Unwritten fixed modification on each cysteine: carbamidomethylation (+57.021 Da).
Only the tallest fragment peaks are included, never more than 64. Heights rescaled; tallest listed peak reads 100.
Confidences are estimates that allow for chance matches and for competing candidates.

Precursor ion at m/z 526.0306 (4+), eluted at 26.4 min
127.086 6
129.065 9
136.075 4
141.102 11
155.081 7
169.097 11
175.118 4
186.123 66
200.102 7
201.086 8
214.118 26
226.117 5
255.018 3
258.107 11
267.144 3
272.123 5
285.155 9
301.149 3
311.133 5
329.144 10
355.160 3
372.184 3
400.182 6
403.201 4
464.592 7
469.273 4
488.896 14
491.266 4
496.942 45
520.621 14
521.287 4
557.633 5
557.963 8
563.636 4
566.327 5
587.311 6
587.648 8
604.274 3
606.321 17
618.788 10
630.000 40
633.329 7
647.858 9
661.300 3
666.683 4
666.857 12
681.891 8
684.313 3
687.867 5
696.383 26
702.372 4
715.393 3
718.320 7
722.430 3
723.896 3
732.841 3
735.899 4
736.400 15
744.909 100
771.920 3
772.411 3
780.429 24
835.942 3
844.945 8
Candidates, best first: {"NVAGAEAPPPQKRYYRQR": "confident"}
Precursor mass error: -2.1 ppm | Explained intensity: 76% | Measured neutral mass: 2100.093 Da
Fragment assignments: y11(2+) = 744.91 | a2 = 186.12 | y11(3+) = 496.94 | y16(3+) = 630.00 | b2 = 214.12 | y10(2+) = 696.38 | y12(2+) = 780.43 | y15(3+) = 606.32 | y11-17(2+) = 736.40 | y12(3+) = 520.62 | int AP-28 = 141.10 | int GAE = 258.11 | int AP = 169.10 | int AGAE = 329.14 | int AG = 129.07 | b3 = 285.16 | y9(2+) = 647.86 | y13(2+) = 844.95 | int AE = 201.09 | y14(3+)+i = 587.65 | int AGA = 200.10 | y10(3+) = 464.59 | y14(3+) = 587.31 | y10-17(2+) = 687.87 | int AEA = 272.12 | int PQ = 226.12 | imm. Y = 136.08 | y13(3+) = 563.64 | y1 = 175.12 | b3-18 = 267.14 | y13-18(2+) = 835.94 | y12-17(2+) = 771.92

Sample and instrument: organism=Homo sapiens. The protein sample was treated with trypsin for digestion. Which fragmentation method? HCD.